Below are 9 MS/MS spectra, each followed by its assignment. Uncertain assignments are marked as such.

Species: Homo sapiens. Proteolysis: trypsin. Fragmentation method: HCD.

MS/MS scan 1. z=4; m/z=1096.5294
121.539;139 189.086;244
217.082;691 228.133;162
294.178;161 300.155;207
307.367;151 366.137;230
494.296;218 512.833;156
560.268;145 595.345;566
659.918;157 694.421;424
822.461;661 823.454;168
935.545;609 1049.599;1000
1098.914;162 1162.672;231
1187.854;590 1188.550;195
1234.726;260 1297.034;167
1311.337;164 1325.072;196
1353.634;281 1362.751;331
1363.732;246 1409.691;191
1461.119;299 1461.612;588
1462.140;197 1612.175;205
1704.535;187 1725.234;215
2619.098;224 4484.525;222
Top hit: SEIETQTEGSTEKENDEEKGPETVGSEVEALNLQVTSLFK via the M+1 peak (75%) or SEIETQTEGSTEKEN(+0.98)DEEKGPETVGSEVEALNLQVTSLFK (10%) or SEIETQ(+0.98)TEGSTEKENDEEKGPETVGSEVEALNLQVTSLFK (5%)
Annotated peaks, assuming the first: y2 +FK = 294.18; y4 +SL = 494.30; y5 +T = 595.35; y6 +V = 694.42; y7 +Q = 822.46; y8 +L = 935.55; y9 +N = 1049.60; y10 +L = 1162.67; y12 +EA = 1362.75; b2 +SE = 217.08; b27²⁺ = 1461.12; a2 = 189.09; int(LN) = 228.13; int(VEA) = 300.16; b27²⁺ 13C = 1461.61

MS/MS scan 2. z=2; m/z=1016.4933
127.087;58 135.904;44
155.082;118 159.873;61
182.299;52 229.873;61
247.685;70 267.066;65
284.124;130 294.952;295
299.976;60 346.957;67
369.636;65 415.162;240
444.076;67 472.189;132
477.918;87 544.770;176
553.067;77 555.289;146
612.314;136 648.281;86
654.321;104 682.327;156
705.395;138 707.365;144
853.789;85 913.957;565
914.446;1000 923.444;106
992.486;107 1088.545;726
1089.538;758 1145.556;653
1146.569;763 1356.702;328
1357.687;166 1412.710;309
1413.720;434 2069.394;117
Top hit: GFPGEMGPIGPPGPQ(+0.98)GPPGER (90%)
Modifications: deamidation on Q15
Backbone bonds with an ion: 8 of 20
Annotated peaks: y5 = 555.29; y6 +G = 612.31; y10 = 992.49; y11 +P = 1089.54; y12 +G = 1146.57; y14 +PI = 1356.70; y15 +G = 1413.72; y15²⁺ = 707.37; y19²⁺ = 914.45; int(PG-CO) = 127.09; int(PG) = 155.08; int(PGE) = 284.12; int(PGEMG) = 472.19

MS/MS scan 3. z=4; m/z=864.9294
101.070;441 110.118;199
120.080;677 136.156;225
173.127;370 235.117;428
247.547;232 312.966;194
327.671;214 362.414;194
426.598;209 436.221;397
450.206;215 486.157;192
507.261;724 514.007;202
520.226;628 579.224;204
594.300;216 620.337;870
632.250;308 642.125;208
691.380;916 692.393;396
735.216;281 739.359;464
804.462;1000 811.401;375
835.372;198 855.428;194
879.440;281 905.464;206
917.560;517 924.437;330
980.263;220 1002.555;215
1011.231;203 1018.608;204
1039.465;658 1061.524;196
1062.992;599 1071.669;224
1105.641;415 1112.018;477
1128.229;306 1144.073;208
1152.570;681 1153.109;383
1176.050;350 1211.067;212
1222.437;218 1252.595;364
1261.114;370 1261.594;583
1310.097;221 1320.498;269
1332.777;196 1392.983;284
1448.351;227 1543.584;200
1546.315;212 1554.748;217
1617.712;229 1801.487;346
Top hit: PHDIFEANDLFENTNHTQVQSTLLALASMAK via the M+1 peak (90%)
Modifications: none
Backbone bonds with an ion: 15 of 30
Annotated peaks: y4 = 436.22; y5 +A = 507.26; y6 +L = 620.34; y7 +A = 691.38; y8 +L = 804.46; y9 +L = 917.56; y10 +T = 1018.61; y11 +S = 1105.64; y13 +VQ = 1332.78; y21²⁺ = 1152.57; b2 +PH = 235.12; b6 = 739.36; b8 +AN = 924.44; b9 +D = 1039.47; b9²⁺ = 520.23; b19²⁺ = 1112.02; b20²⁺ +Q = 1176.05; y21-NH3²⁺ = 1144.07; b21-NH3²⁺ = 1211.07; b22-NH3²⁺ = 1261.59; Q immonium = 101.07; F immonium = 120.08

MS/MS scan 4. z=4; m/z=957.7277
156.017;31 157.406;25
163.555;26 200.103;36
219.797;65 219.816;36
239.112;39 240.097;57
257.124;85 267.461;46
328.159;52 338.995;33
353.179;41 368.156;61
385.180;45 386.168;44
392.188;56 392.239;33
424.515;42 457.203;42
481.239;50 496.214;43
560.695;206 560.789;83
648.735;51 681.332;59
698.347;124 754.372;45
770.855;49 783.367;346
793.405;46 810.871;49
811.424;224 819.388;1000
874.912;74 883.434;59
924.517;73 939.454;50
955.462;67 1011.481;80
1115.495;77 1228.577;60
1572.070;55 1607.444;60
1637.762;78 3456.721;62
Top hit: AQQEQLLLQKQLQQQ(+0.98)QQQPPSQLC(+57.02)TAPASSHER (15%) or AQQEQLLLQKQ(+0.98)LQQQQQQPPSQLC(+57.02)TAPASSHER (15%) or AQQEQLLLQKQLQ(+0.98)QQQQQPPSQLC(+57.02)TAPASSHER (15%) or AQQEQLLLQKQLQQ(+0.98)QQQQPPSQLC(+57.02)TAPASSHER (15%)
Annotated peaks, assuming the first: y7 = 783.37; y7²⁺ = 392.19; y9 +TA = 955.46; y10 +C(+57.02) = 1115.50; y11 +L = 1228.58; y14²⁺ +PSQ = 770.86; y15 +P = 1637.76; y15²⁺ = 819.39; y16²⁺ +Q = 883.43; y18²⁺ +QQ = 1011.48; b2 +AQ = 200.10; b3 +Q = 328.16; b4 +E = 457.20; b6 +QL = 698.35; b7 +L = 811.42; b8 +L = 924.52; y15-NH3²⁺ = 810.87; y16-NH3²⁺ = 874.91; b6-NH3 = 681.33; b7-H2O = 793.41; int(QQ) = 257.12; int(QQE-H2O) = 368.16; int(QQQ) = 385.18; int(QQE) = 386.17

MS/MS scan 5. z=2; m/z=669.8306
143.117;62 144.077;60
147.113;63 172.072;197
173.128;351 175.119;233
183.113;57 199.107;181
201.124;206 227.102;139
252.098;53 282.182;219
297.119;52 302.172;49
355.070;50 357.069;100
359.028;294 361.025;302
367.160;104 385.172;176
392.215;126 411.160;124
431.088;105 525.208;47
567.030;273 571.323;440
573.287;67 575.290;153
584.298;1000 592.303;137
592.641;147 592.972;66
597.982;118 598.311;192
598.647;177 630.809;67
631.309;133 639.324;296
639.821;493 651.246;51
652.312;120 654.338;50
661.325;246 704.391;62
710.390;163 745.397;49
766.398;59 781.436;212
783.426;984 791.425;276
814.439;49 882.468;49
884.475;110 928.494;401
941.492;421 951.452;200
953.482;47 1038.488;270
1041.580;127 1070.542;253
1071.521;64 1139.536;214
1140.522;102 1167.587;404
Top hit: (+43.01)-QPEGTPLNHFR (99%)
Modifications: carbamylation on the N-terminus
Backbone bonds with an ion: 7 of 10
Annotated peaks: y1 +R = 175.12; y4 +NHF = 573.29; y6 +PL = 783.43; y6²⁺ = 392.22; y7 +T = 884.48; y8 +G = 941.49; y9 +E = 1070.54; y10 +P = 1167.59; y10²⁺ = 584.30; b1 +(+43.01)-Q = 172.07; y6-NH3 = 766.40; y10-H2O²⁺ = 575.29; b2-NH3 = 252.10; a1 = 144.08; prec-NH3²⁺ = 661.33; int(PEGT) = 385.17

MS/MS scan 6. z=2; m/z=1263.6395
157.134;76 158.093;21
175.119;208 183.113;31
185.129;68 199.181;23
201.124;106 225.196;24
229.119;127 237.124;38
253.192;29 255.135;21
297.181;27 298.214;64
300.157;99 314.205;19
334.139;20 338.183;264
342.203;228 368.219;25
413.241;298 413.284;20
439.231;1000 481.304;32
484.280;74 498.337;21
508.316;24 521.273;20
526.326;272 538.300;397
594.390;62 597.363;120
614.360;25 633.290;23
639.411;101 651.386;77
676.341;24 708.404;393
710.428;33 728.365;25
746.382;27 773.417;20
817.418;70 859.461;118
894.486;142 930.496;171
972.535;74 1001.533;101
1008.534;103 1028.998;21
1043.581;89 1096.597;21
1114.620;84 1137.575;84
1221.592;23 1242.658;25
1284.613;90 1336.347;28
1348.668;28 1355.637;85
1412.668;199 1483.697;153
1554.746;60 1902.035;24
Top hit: IDLIAIADFAAGAM(+15.99)ENWGLVTYR (98%)
Modifications: oxidation on M14
Backbone bonds with an ion: 18 of 22
Annotated peaks: y1 +R = 175.12; y2 +Y = 338.18; y3 +T = 439.23; y4 +V = 538.30; y5 +L = 651.39; y6 +G = 708.40; y7 +W = 894.49; y8 +N = 1008.53; y9 +E = 1137.58; y10 +M(+15.99) = 1284.61; y11 +A = 1355.64; y12 +G = 1412.67; y13 +A = 1483.70; y14 +A = 1554.75; b2 +ID = 229.12; b3 +L = 342.20; b5 +IA = 526.33; b6 +I = 639.41; b9 +ADF = 972.54; b10 +A = 1043.58; b11 +A = 1114.62; b13 +GA = 1242.66; y1-NH3 = 158.09; y4-NH3 = 521.27; y12-CH4SO = 1348.67; b5-H2O = 508.32; b11-H2O = 1096.60; a2 = 201.12; a3 = 314.21; int(IA-CO) = 157.13; int(IA) = 185.13; int(LIA) = 298.21; int(IAD) = 300.16; int(ADF) = 334.14; int(DLIA) = 413.24

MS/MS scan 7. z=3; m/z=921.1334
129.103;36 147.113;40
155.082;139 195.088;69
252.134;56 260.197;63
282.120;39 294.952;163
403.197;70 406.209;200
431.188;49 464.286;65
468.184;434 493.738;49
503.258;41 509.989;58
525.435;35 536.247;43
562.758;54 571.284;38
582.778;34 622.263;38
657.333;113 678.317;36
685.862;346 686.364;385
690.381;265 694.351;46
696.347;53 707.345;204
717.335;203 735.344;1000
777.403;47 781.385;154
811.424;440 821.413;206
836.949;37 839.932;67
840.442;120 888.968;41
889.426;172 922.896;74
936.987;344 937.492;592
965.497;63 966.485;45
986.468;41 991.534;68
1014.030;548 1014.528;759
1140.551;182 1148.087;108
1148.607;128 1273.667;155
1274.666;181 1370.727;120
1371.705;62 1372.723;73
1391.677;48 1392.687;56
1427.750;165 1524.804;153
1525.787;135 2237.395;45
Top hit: GHSGEPGLPGPPGPPGPPGQAVMPEGFIK (99%)
Modifications: none
Backbone bonds with an ion: 20 of 28
Annotated peaks: y1 +K = 147.11; y2 +I = 260.20; y4 +GF = 464.29; y6 +PE = 690.38; y7 +M = 821.41; y9 +AV = 991.53; y12 +PGQ = 1273.67; y13 +P = 1370.73; y13²⁺ = 685.86; y14 +G = 1427.75; y15 +P = 1524.80; y16²⁺ +P = 811.42; y17²⁺ +G = 839.93; y19²⁺ +PP = 936.99; y20²⁺ +G = 965.50; y21²⁺ +P = 1014.03; b2 +GH = 195.09; b3 +S = 282.12; b5 +GE = 468.18; b7 +PG = 622.26; b8 +L = 735.34; b10 +PG = 889.43; b11 +P = 986.47; b11²⁺ = 493.74; b13 +PG = 1140.55; b16 +PPG = 1391.68; b16²⁺ = 696.35; y1-H2O = 129.10; b8-H2O = 717.34; a8 = 707.35; int(PG) = 155.08; int(PGP) = 252.13; int(PGPPG) = 406.21; int(PGPPGP) = 503.26; y13²⁺ 13C = 686.36; y19²⁺ 13C = 937.49; y21²⁺ 13C = 1014.53; y12 13C = 1274.67; b16 13C = 1392.69

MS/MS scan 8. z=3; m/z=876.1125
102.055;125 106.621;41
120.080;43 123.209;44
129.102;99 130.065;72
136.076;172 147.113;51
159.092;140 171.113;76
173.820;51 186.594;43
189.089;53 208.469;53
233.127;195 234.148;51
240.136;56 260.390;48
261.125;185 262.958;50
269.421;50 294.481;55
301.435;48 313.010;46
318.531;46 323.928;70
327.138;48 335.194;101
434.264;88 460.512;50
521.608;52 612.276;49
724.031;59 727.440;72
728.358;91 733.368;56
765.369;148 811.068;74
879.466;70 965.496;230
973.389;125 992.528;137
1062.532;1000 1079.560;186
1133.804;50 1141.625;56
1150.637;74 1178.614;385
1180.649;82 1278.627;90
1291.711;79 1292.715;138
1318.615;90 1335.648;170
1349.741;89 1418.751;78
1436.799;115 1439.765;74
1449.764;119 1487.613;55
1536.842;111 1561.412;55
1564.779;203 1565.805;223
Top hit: PYYEVRLASVLGSEPSLDSEVTSK (99%)
Modifications: none
Backbone bonds with an ion: 13 of 23
Annotated peaks: y1 +K = 147.11; y2 +S = 234.15; y3 +T = 335.19; y4 +V = 434.26; y7 +DSE = 765.37; y9 +SL = 965.50; y10 +P = 1062.53; y12 +SE = 1278.63; y13 +G = 1335.65; b2 +PY = 261.13; b8 = 992.53; b9 +S = 1079.56; b10 +V = 1178.61; b11 +L = 1291.71; b14 +GSE = 1564.78; y1-H2O = 129.10; y3-H2O²⁺ = 159.09; y13-NH3 = 1318.62; b13-NH3 = 1418.75; a2 = 233.13; a10 = 1150.64; int(LG) = 171.11; int(TS) = 189.09; int(YY) = 327.14; E immonium = 102.06; Y immonium = 136.08

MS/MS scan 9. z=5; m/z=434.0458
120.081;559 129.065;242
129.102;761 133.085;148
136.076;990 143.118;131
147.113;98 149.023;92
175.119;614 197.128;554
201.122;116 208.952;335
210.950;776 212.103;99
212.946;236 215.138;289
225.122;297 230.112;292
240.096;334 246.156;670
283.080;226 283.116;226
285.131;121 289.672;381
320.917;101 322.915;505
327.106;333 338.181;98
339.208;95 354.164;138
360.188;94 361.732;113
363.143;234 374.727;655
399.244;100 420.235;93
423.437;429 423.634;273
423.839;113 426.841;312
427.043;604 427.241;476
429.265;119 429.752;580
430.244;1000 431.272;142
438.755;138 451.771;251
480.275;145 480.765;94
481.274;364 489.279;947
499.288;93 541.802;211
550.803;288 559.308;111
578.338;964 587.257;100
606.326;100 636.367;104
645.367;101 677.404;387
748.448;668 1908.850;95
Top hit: EQKLKLYQSATQAVFQKR (90%)
Modifications: none
Backbone bonds with an ion: 8 of 17
Annotated peaks: y1 +R = 175.12; y3 +QK = 431.27; y4 +F = 578.34; y4²⁺ = 289.67; y5 +V = 677.40; y5²⁺ = 339.21; y6 +A = 748.45; y6²⁺ = 374.73; y7²⁺ +Q = 438.76; y8²⁺ +T = 489.28; b4 = 499.29; y7-NH3²⁺ = 430.24; y8-H2O²⁺ = 480.28; y8-NH3²⁺ = 480.77; y10-H2O²⁺ = 559.31; b2-H2O = 240.10; b4-H2O = 481.27; b6-H2O²⁺ = 361.73; b9-H2O²⁺ = 550.80; a2 = 230.11; F immonium = 120.08; Y immonium = 136.08